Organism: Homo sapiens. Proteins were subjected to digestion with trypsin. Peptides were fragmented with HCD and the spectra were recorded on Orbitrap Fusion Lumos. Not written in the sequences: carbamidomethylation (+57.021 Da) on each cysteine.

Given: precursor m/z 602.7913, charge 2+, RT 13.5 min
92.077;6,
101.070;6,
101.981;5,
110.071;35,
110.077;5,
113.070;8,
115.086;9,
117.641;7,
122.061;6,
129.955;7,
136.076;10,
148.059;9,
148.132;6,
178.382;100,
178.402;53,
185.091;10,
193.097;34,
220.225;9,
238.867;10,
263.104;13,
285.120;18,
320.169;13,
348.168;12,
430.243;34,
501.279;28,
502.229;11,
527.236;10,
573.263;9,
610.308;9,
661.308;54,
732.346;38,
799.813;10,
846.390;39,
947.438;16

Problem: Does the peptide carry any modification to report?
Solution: No, none to report.

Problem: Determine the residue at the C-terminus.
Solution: R, that is, arginine.

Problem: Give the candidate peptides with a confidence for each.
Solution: VGTTNACAPSAR [0.99]

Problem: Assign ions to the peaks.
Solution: 430.243 y4, 501.279 y5, 661.308 y6, 732.346 y7, 846.390 y8, 947.438 y9